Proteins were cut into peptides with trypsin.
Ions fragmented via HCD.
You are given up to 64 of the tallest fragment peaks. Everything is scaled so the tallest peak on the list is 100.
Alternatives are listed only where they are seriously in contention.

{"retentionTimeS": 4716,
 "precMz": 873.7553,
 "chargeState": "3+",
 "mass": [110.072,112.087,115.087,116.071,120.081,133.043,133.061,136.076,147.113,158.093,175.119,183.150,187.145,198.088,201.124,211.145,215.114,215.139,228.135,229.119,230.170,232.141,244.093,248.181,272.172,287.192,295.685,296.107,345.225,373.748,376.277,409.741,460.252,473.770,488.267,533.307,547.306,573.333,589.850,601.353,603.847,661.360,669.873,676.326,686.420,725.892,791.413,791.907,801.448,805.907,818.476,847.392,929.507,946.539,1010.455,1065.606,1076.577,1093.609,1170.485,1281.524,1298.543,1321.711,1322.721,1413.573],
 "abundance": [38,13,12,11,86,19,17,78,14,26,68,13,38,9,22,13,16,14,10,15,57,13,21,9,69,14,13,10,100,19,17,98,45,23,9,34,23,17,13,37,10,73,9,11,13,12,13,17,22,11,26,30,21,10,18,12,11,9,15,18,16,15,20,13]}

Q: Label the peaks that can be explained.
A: y1 = 175.119, y2 = 232.141, y3 = 345.225, y4 = 460.252, y6 = 676.326, y8 = 847.392, y9 = 1010.455, y10 = 1170.485, y11 = 1298.543, y12 = 1413.573, b1 = 287.192, b3^2 = 295.685, b5 = 818.476, b5^2 = 409.741, b6 = 946.539, b6^2 = 473.770, b7 = 1093.609, b7^2 = 547.306, b8^2 = 603.847, b9 = 1321.711, b9^2 = 661.360, y1-17 = 158.093, y2-17 = 215.114, y11-17 = 1281.524, b3-17 = 573.333, b4-17 = 686.420, b5-17 = 801.448, b6-17 = 929.507, b7-17 = 1076.577, a7 = 1065.606, int ID-28 = 201.124, int ID = 229.119, int DQ = 244.093, immonium R-17 = 112.087, immonium F = 120.081, immonium C(cam) = 133.043, immonium Y = 136.076, whole tag = 230.170, b9+i = 1322.721

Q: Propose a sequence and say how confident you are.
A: [TMT6plex]-GFRIDQFIDQC[Carbamidomethyl]YGNTDDLGR
Match probability: 99%
Other contenders: none close

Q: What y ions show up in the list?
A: y1, y2, y3, y4, y6, y8, y9, y10, y11 and y12.

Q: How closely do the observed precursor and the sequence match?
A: A theoretical m/z of 873.7535 puts the error at +2.1 ppm.

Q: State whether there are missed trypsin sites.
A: Yes, 1: after R3.